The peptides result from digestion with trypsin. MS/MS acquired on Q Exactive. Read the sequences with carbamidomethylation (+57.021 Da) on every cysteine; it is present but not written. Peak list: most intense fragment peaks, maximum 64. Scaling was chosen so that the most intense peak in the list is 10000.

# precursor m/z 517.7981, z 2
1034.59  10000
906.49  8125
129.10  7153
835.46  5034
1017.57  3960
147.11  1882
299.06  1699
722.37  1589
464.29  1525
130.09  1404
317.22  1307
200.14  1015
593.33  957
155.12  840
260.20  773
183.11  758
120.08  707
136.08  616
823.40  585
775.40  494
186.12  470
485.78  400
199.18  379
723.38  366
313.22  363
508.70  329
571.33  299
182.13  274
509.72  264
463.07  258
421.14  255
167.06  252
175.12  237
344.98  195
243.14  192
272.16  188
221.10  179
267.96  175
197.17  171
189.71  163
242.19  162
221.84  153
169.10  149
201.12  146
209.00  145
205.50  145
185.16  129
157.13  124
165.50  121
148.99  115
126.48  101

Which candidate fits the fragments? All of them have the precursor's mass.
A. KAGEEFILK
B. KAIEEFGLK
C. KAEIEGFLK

B.

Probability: 99%
Fragment annotation: 120.08 imm. F, 129.10 y(1)-H2O, 130.09 y(1)-NH3, 147.11 y(1), 182.13 b(2)-H2O, 183.11 b(2)-NH3, 200.14 b(2), 242.19 y(2)-H2O, 243.14 internal IE, 260.20 y(2), 313.22 b(3), 317.22 y(3), 464.29 y(4), 593.33 y(5), 722.37 y(6), 775.40 b(7), 835.46 y(7), 906.49 y(8), 1034.59 prec